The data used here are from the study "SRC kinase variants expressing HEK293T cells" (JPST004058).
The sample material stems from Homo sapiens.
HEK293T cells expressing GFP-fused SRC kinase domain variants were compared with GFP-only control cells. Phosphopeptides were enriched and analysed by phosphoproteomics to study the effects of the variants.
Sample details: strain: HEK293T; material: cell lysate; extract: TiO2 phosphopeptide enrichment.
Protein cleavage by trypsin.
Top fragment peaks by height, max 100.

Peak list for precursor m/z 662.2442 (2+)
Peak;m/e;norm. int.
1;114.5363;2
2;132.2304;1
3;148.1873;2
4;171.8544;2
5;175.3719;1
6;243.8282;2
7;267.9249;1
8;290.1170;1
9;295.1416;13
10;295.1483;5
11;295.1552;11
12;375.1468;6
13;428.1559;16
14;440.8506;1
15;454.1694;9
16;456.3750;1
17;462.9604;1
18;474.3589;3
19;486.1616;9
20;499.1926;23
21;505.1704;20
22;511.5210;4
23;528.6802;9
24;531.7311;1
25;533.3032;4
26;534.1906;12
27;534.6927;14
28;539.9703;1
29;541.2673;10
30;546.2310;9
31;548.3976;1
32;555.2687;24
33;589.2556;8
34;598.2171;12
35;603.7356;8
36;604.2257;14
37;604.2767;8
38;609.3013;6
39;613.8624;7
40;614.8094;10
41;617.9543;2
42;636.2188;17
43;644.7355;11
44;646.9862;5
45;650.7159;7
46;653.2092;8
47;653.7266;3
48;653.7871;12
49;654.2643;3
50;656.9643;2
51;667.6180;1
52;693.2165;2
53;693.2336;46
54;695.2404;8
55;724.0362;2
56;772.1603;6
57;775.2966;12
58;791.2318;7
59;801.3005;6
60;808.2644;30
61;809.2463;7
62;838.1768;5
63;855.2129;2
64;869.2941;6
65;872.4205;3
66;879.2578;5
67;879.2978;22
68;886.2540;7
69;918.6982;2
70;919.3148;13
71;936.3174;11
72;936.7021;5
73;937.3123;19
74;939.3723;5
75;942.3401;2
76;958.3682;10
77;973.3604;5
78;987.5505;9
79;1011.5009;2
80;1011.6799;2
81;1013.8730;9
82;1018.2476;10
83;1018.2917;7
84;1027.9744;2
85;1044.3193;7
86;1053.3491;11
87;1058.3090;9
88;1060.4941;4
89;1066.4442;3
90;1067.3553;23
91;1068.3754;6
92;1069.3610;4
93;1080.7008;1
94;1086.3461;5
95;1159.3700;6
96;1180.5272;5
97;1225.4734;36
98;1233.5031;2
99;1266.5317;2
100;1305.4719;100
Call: QQMGADGMY(+79.97)DK [high]
Modifications: phosphorylation on Y9 | Elemental formula: C50H79N14O22PS2 | Intensity explained: 31% | Bond coverage: 8 of 10 | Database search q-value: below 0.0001 | Protein match: Paired box protein Pax-6 (PAX6, P26367) | Protein's organism: Homo sapiens | Neutral mass: 1322.474 Da
Fragment ions: 428.1559 b4-17; 499.1926 b5-17; 505.1704 y3; 534.1906 y9^2; 534.6927 y9^2+i; 598.2171 y10^2; 636.2188 y4; 653.7266 p-17^2; 693.2336 y5; 791.2318 y6-17; 801.3005 b8-18; 808.2644 y6; 879.2978 y7; 936.3174 y8; 1044.3193 b9-18; 1067.3553 y9; 1159.3700 b10-18